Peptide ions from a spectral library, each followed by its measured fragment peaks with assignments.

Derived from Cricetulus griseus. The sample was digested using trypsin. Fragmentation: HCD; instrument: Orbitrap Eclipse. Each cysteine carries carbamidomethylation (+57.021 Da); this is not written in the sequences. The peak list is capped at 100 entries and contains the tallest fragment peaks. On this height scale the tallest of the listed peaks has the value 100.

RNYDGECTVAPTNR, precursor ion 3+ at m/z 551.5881
136.076 | 9 "Y immonium"; 147.113 | 20; 153.066 | 9; 171.077 | 11; 173.129 | 8; 175.119 | 24 "y1";
181.622 | 13; 187.145 | 11; 215.139 | 7; 226.155 | 16; 230.114 | 13; 240.098 | 9;
240.135 | 7; 242.621 | 8; 244.135 | 24 "y4(2+)"; 244.166 | 92; 246.091 | 17; 262.086 | 7;
272.173 | 9; 281.071 | 12; 298.098 | 60; 308.152 | 8; 368.156 | 8 "b6(2+)"; 371.148 | 8;
372.137 | 8; 379.161 | 16; 379.661 | 20; 381.135 | 25; 387.673 | 9; 393.185 | 25;
399.145 | 45; 402.669 | 11; 404.197 | 39; 413.241 | 8; 413.671 | 15; 414.173 | 18;
414.214 | 15; 432.680 | 7; 439.194 | 8; 441.686 | 12; 444.186 | 19; 446.184 | 8;
446.681 | 9; 447.178 | 12; 453.192 | 12; 455.188 | 9; 459.175 | 14; 459.676 | 16;
464.696 | 12; 468.206 | 10; 479.724 | 20; 487.263 | 85 "y4"; 494.219 | 44; 497.542 | 11;
499.204 | 7; 503.216 | 14; 503.546 | 27; 505.245 | 89; 508.892 | 28; 509.220 | 36;
512.230 | 80; 514.229 | 9; 514.895 | 36; 542.306 | 11; 545.275 | 17; 546.571 | 11;
549.245 | 15 "b4"; 558.301 | 99 "y5"; 606.264 | 18 "b5"; 615.290 | 30; 616.279 | 64; 625.256 | 10;
631.318 | 8; 633.304 | 100; 643.270 | 51; 657.369 | 35 "y6"; 688.416 | 26; 704.841 | 10;
705.344 | 24; 707.308 | 8 "a6"; 734.352 | 97; 735.301 | 22 "b6"; 739.300 | 8; 757.314 | 40;
758.417 | 19 "y7"; 759.310 | 18; 768.337 | 11; 785.360 | 16; 804.334 | 12; 826.336 | 18;
894.380 | 17; 917.339 | 9; 918.346 | 10; 930.465 | 8; 978.375 | 20 "b8-18"; 996.387 | 26 "b8";
1008.424 | 8; 1009.427 | 9; 1020.390 | 8; 1095.460 | 7 "b9"
Estimated confidence: very high, 99%

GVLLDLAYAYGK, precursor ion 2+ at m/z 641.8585
120.081 | 7; 129.102 | 33 "a2"; 130.086 | 3 "y1-17"; 136.076 | 12 "Y immonium"; 143.118 | 12; 145.061 | 4;
147.113 | 9 "y1"; 157.061 | 2; 157.097 | 22 "b2"; 157.134 | 3 "int. LA-28"; 159.092 | 2; 171.113 | 6;
173.129 | 2; 175.119 | 3; 181.624 | 8; 183.113 | 2; 183.149 | 3; 185.129 | 2 "int. LA";
185.165 | 2; 186.087 | 5; 199.181 | 21 "int. LL-28"; 200.139 | 2; 201.124 | 7 "int. LD-28"; 202.082 | 20;
204.135 | 14 "y2"; 211.144 | 2; 225.160 | 12; 227.176 | 12 "int. LL"; 228.135 | 3; 229.119 | 6 "int. LD";
235.108 | 3 "int. AY"; 240.134 | 3; 254.150 | 2; 259.104 | 3; 260.197 | 6; 270.182 | 52 "b3";
287.172 | 45; 298.176 | 2; 299.172 | 3; 300.156 | 4 "int. DLA"; 306.146 | 3 "int. AYA"; 315.167 | 14;
326.182 | 2; 342.203 | 14 "int. LLD"; 344.193 | 7; 348.193 | 2 "int. LAY"; 354.178 | 5; 355.271 | 3 "a4";
356.194 | 2; 367.198 | 23 "y3"; 372.189 | 5; 373.282 | 7; 383.266 | 5 "b4"; 385.209 | 4;
389.215 | 5; 393.250 | 2; 398.205 | 4; 411.261 | 4; 413.241 | 3 "int. LDLA"; 426.199 | 2;
427.292 | 2; 438.235 | 17 "y4"; 447.296 | 2; 455.225 | 5; 463.219 | 4 "int. DLAY"; 465.210 | 4;
472.252 | 5; 482.236 | 8; 483.221 | 5; 486.365 | 3; 496.350 | 2; 498.292 | 3 "b5";
500.247 | 8; 524.346 | 7; 534.256 | 7; 564.314 | 2; 573.398 | 7; 576.304 | 3;
601.299 | 23 "y5"; 632.886 | 3; 637.429 | 5; 647.341 | 4; 672.336 | 32 "y6"; 686.482 | 2;
697.320 | 4; 709.425 | 4; 765.524 | 2; 779.370 | 2; 783.535 | 100; 785.420 | 26 "y7";
822.510 | 3; 882.436 | 2 "y8-18"; 894.568 | 7; 900.447 | 84 "y8"; 911.592 | 7; 942.342 | 2;
951.589 | 8; 968.614 | 73; 1013.531 | 51 "y9"; 1126.614 | 19 "y10"
Estimated confidence: very high, 99%

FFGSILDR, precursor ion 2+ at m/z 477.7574
110.072 | 2; 120.081 | 76 "F immonium"; 129.103 | 4; 130.087 | 1; 136.076 | 3; 141.103 | 3;
147.113 | 3; 169.098 | 5; 175.119 | 11 "y1"; 181.628 | 1; 183.150 | 2; 185.165 | 1;
199.181 | 17 "int. IL-28"; 201.124 | 1 "int. SI"; 205.098 | 2 "int. FG"; 211.145 | 2; 227.176 | 17 "int. IL"; 233.166 | 2;
240.135 | 2 "int. GSI-18"; 258.146 | 2 "int. GSI"; 265.156 | 1; 267.150 | 49 "a2"; 268.167 | 1; 273.120 | 1 "y2-17";
284.125 | 2; 290.147 | 2 "y2"; 295.145 | 8 "b2"; 307.680 | 4; 331.199 | 5; 331.235 | 1;
352.167 | 2 "b3"; 364.222 | 2; 373.209 | 1; 386.205 | 2 "y3-17"; 395.218 | 1 "y7-18(2+)"; 397.209 | 3;
403.231 | 7 "y3"; 404.227 | 1 "y7(2+)"; 409.215 | 2; 420.739 | 3; 421.188 | 1 "b4-18"; 468.246 | 2;
510.294 | 1; 516.316 | 6 "y4"; 517.303 | 2; 573.330 | 1; 576.295 | 1; 596.346 | 1;
603.348 | 9 "y5"; 614.353 | 22; 642.359 | 4 "y6-18"; 643.349 | 1 "y6-17"; 658.389 | 1; 660.321 | 2;
660.369 | 100 "y6"; 686.411 | 2; 693.359 | 1; 727.437 | 10; 743.431 | 1; 785.478 | 2;
807.438 | 21 "y7"; 817.423 | 1; 856.517 | 2; 857.505 | 1
Estimated confidence: very high, 99%